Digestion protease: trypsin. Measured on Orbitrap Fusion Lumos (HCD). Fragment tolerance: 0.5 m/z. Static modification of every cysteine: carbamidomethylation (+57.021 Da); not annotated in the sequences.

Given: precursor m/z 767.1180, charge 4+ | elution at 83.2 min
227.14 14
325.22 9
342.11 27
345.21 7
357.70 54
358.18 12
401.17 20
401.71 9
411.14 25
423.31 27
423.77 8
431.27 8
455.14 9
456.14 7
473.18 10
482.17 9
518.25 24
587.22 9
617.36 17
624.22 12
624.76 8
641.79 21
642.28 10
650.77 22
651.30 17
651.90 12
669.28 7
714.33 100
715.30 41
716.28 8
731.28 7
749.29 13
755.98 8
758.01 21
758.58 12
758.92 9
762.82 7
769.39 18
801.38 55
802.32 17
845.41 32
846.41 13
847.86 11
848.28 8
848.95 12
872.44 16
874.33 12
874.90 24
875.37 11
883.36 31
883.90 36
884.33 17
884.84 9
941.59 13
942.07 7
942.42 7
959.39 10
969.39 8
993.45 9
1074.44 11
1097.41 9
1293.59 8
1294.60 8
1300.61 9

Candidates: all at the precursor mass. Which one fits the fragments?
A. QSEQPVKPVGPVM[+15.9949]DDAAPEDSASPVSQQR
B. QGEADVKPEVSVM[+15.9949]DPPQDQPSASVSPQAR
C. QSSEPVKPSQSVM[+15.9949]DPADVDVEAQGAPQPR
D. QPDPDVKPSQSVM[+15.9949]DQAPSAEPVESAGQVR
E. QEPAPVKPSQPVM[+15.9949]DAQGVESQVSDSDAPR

QSEQPVKPVGPVM[+15.9949]DDAAPEDSASPVSQQR, choice A.

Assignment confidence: 0.99
Fragment ions: 431.27 y3 | 518.25 y4 | 617.36 y5 | 714.33 y6 | 357.70 y6(2+) | 801.38 y7 | 401.17 y7(2+) | 872.44 y8 | 959.39 y9 | 1074.44 y10 | 1300.61 y12 | 650.77 y12(2+) | 345.21 b3 | 473.18 b4 | 669.28 b6 | 993.45 b9 | 847.86 b16(2+) | 883.90 b17(2+) | 1097.41 b21(2+) | 455.14 b4-H2O | 651.30 b6-H2O | 769.39 a7 | 762.82 precursor-H2O(4+) | 715.30 y6 13C | 802.32 y7 13C